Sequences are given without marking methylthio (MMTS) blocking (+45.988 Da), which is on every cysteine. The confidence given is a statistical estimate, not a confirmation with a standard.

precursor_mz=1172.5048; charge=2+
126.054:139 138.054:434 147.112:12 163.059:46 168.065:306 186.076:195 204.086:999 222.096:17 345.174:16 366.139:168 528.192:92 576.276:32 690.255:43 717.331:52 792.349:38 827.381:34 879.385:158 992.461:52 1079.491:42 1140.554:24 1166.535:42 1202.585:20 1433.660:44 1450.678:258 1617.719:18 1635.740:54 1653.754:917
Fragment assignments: 147.112 [y1 +K], 576.276 [y4 +DWQ], 792.349 [y6 +TD], 879.385 [y7 +S], 992.461 [y8 +I], 1079.491 [y9 +S], 1166.535 [y10 +S], 138.054 [oxonium HexNAc fragment], 168.065 [oxonium HexNAc-2H2O], 186.076 [oxonium HexNAc-H2O], 204.086 [oxonium HexNAc], 366.139 [oxonium HexHexNAc], 528.192 [oxonium Hex2HexNAc], 827.381 [Y1++], 1450.678 [Y0], 1653.754 [Y1]
Call: GLN[Glycan:HexNAc2Hex3]SSISTDDWQK at M+1
Match confidence: fairly confident
Mods: an N-glycan of composition HexNAc2Hex3 on N3
Matched intensity: 89%
Species: Heligmosomoides polygyrus
Order not fixed by the main ion series: G1-N3, T8-D9, D10-Q12

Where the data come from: The material is from Heligmosomoides polygyrus bakeri. Experimental condition: material: excretory-secretory products; time: L4 stage (6 days post infection). Peptides were produced with trypsin as the protease. The data come from LTQ Orbitrap Elite.